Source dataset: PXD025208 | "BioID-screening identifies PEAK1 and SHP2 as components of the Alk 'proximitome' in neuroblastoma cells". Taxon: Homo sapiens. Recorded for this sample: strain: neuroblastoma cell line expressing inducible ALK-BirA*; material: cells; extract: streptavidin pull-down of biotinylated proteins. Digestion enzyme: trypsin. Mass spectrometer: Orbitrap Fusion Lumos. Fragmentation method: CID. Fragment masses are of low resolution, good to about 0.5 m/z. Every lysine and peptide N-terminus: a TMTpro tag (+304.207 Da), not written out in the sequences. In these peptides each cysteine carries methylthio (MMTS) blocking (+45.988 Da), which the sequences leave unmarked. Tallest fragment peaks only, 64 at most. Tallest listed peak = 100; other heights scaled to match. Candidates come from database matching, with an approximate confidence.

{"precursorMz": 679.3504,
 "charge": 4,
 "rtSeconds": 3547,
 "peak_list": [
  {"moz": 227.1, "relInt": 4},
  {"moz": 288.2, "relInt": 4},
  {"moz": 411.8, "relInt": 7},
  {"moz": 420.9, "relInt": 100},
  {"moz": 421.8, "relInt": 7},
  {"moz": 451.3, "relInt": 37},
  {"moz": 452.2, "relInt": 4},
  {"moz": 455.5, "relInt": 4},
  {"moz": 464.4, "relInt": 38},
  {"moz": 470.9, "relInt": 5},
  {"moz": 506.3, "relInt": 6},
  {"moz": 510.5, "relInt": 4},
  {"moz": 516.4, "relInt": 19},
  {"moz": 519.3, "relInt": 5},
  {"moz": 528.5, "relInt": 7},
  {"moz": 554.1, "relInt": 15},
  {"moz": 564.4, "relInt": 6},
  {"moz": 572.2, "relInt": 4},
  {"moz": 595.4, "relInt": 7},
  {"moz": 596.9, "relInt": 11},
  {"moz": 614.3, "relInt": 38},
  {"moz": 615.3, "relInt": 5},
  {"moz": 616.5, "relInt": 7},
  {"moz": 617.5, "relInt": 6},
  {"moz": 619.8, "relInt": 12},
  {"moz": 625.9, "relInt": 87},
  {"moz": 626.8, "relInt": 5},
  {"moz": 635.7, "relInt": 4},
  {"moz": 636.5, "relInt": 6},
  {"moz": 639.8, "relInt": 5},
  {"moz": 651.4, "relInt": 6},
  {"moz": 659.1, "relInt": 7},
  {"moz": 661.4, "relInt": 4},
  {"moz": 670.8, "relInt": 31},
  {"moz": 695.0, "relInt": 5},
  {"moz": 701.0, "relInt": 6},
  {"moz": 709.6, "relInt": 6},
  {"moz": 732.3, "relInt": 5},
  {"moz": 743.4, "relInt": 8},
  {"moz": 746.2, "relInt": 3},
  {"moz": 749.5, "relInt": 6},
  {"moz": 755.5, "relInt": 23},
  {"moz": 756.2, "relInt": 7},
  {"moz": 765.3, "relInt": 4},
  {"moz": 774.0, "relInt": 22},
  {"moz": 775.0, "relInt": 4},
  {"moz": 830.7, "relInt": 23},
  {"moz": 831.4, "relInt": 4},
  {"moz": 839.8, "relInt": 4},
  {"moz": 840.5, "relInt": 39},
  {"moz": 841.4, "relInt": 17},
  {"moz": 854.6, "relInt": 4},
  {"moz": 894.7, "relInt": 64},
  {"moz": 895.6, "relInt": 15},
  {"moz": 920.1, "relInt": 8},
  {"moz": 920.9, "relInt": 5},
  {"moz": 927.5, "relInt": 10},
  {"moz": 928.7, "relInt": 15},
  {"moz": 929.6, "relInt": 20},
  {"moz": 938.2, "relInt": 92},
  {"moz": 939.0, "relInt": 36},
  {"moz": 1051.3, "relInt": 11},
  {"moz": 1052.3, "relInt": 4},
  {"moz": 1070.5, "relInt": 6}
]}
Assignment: HQELQAMQM[+15.9949]ELQSPEYK - high, 85%; or HQELQAM[+15.9949]QMELQSPEYK - very low, 15%
Theoretical neutral mass: 2713.3701 Da; Backbone bonds with an ion: 9 of 16; From protein: ALK tyrosine kinase receptor (ALK, Q9UM73); Position in protein: 1063-1079; Species: Homo sapiens
Peak annotations for the leading candidate: y1 +K = 451.3, y2 +Y = 614.3, y3 +E = 743.4, y4 +P = 840.5, y4^2 = 420.9, y5 +S = 927.5, y5^2 = 464.4, b6^2 = 506.3, b8^2 +MQ = 635.7, b10^2 +M[+15.9949]E = 774.0, b11^2 +L = 830.7, b12^2 +Q = 894.7, b13^2 +S = 938.2, b15^2 +PE = 1051.3, y1 13C = 452.2, y2 13C = 615.3, y4 13C = 841.4